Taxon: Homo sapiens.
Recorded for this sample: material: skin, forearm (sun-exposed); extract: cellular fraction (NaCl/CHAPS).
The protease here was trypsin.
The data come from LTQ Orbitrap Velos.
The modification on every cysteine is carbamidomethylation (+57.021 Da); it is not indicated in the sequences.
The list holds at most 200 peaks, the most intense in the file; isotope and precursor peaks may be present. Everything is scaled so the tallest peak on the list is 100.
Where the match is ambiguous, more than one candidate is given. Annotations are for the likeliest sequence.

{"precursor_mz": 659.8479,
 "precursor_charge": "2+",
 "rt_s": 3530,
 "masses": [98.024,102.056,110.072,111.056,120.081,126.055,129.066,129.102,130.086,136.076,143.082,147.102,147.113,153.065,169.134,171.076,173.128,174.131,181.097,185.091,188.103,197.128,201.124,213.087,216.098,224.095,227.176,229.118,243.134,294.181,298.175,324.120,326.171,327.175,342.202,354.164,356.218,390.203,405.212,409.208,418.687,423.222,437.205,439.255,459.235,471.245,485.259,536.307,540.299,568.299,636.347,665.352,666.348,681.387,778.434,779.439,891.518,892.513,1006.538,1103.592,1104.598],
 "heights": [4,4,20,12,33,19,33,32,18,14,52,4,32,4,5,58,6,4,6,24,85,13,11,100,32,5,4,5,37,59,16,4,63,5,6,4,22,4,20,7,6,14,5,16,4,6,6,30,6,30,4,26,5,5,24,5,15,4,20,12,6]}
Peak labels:
- 147.113: y1 +K
- 294.181: y2 +F
- 423.222: y3 +E
- 536.307: y4 +I
- 665.352: y5 +E
- 778.434: y6 +L
- 891.518: y7 +I
- 1006.538: y8 +D
- 1103.592: y9 +P
- 216.098: b2 +NT
- 129.102: y1-H2O
- 130.086: y1-NH3
- 405.212: y3-H2O
- 188.103: a2
- 326.171: PDI internal
- 342.202: DIL internal
- 356.218: ILE internal
- 390.203: IEF internal
- 439.255: PDIL internal
- 471.245: DILE internal
- 485.259: LEIE internal
- 568.299: PDILE internal
- 102.056: E immonium
- 120.081: F immonium
- 327.175: PDI internal isotope
- 779.439: y6 isotope
- 892.513: y7 isotope
- 1104.598: y9 isotope
Top hit: NTPDILEIEFK
Certainty: 99%
Calculated mass: 1317.6816 Da
Precursor mass error: -0.3 ppm
Residues the ladder does not order: N1-T2